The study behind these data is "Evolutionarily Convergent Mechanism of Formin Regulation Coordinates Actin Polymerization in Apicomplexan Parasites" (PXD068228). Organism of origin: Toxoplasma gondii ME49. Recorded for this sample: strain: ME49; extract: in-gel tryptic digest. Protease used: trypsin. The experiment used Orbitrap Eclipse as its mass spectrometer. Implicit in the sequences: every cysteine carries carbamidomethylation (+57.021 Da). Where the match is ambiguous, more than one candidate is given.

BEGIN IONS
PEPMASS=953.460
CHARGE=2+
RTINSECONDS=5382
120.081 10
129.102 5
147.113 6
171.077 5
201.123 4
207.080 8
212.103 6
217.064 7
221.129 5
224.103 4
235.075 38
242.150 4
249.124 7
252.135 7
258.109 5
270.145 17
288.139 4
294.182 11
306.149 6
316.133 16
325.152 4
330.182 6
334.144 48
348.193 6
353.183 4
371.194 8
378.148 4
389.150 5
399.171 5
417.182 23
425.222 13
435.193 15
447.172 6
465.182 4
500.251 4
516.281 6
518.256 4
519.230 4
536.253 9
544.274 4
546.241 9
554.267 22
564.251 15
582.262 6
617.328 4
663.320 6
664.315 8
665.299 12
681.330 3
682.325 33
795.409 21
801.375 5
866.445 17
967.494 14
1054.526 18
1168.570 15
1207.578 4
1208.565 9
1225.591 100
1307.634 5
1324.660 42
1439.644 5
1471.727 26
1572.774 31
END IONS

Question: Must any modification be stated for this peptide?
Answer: Yes, namely oxidation on M1.

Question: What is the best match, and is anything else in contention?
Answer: M(ox)SVTFVGNSTAIQEMFK (0.99)

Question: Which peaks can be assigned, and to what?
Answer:
  1225.591 y11
  334.144 b3
  1324.660 y12
  235.075 b2
  682.325 y5
  1572.774 y14
  1471.727 y13
  417.182 b4-H2O
  554.267 y4
  795.409 y6
  1054.526 y9
  270.145 b3-CH4SO
  866.445 y7
  316.133 b3-H2O
  1168.570 y10
  564.251 b5-H2O
  435.193 b4
  967.494 y8
  425.222 y3
  665.299 y5-NH3
  294.182 y2
  120.081 imm F
  1208.565 y11-NH3
  536.253 y4-H2O
  207.080 a2
  371.194 b4-CH4SO
  664.315 y5-H2O
  249.124 internal TF
  217.064 b2-H2O
  348.193 internal VTF
  582.262 b5
  306.149 a3
  147.113 y1
  663.320 b6-H2O
  330.182 internal VTF-H2O
  221.129 internal TF-CO
  1307.634 y12-NH3
  129.102 y1-H2O
  258.109 internal QE
  171.077 b2-CH4SO
  389.150 internal QEM
  201.123 internal VT
  242.150 internal IQ
  1207.578 b12-NH3
  617.328 b6-CH4SO
  681.330 b6

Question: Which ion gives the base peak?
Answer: You are looking at y11 at m/z 1225.591, which corresponds to the last 11 residues (GNSTAIQEMFK), charge 1+.

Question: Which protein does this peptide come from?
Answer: Tubulin beta chain (P10878), residues 363 to 379.